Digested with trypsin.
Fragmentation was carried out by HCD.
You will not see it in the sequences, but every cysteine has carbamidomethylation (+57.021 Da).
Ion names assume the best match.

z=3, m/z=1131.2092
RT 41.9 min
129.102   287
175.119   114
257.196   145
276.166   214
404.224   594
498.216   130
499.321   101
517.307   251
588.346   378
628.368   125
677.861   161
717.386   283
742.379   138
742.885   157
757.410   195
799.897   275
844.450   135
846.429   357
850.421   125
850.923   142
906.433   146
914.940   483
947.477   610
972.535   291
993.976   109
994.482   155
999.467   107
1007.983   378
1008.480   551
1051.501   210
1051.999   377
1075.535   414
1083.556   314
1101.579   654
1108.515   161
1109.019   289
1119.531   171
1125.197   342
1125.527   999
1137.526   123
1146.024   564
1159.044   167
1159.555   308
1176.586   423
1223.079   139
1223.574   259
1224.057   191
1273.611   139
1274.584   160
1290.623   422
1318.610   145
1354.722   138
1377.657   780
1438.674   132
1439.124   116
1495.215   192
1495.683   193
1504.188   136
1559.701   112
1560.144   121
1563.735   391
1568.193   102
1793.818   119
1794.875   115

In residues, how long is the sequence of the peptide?
29 residues long.

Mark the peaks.
1125.527 parent-NH3³⁺, 1377.657 y12, 1101.579 b9, 947.477 y8, 404.224 y3, 1146.024 y20²⁺, 1008.480 b17²⁺ M+1, 914.940 b16²⁺, 1176.586 y10, 1290.623 y11, 1075.535 y9, 1563.735 y13, 588.346 y5, 1007.983 b17²⁺, 1051.999 b18²⁺ M+1, 846.429 y7, 1125.197 parent-H2O³⁺, 1083.556 b9-H2O, 1159.555 y10-NH3, 972.535 b8, 1109.019 b19²⁺ M+1, 129.102 b2²⁺, 717.386 y6, 799.897 b14²⁺, 1223.574 b21²⁺ M+1, 517.307 y4, 276.166 y2, 1051.501 b18²⁺, 757.410 b6, 1159.044 b20²⁺, 677.861 b12²⁺, 1108.515 b19²⁺, 1274.584 y22²⁺, 742.885 b13²⁺ M+1, 906.433 b16-NH3²⁺, 257.196 b2, 850.923 b15²⁺ M+1, 1223.079 b21²⁺, 1354.722 b12, 742.379 b13²⁺, 498.216 PGVED internal, 850.421 b15²⁺, 628.368 b5, 1793.818 y15, 175.119 y1, 1559.701 y27-NH3²⁺, 999.467 b17-NH3²⁺, 1568.193 y27²⁺, 499.321 b4

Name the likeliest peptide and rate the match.
KKEIEESKEPGVEDTEWSNTQTEEAIQTR
Estimated confidence: 99%